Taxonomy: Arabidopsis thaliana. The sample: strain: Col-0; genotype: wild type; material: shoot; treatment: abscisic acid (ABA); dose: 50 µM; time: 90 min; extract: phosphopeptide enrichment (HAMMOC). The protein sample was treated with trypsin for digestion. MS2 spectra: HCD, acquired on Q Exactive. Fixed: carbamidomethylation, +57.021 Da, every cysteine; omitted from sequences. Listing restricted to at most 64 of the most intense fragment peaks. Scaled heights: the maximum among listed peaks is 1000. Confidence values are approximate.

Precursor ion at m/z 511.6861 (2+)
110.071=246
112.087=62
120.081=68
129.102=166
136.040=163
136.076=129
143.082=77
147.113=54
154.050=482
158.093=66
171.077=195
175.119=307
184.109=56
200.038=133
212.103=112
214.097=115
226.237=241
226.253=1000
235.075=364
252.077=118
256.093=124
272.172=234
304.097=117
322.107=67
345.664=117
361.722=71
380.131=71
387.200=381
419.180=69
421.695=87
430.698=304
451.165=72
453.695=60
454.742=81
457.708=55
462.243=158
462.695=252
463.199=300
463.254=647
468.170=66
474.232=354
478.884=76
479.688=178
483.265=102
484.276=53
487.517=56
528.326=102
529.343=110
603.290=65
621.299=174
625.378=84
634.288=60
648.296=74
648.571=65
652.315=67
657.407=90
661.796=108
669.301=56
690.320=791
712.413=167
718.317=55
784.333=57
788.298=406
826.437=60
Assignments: y1 +R (175.119), y3 +PD (387.200), y4 +S (474.232), y5 +F (621.299), y6 +S[+79.9663] (788.298), y7(2+) +M[+15.9949] (468.170), b2 +SM[+15.9949] (235.075), y1-17 (158.093), y5-18 (603.290), y6-98 (690.320), y6-98(2+) (345.664), y7-98(2+) (419.180), b2-64 (171.077), b3-98 (304.097), b4-98 (451.165), prec-98(2+) (462.695), prec-64(2+) (479.688), imm R-17 (112.087), imm F (120.081)
Call: SM[+15.9949]S[+79.9663]FSPDR (98%)
Bonds covered: 6 of 7; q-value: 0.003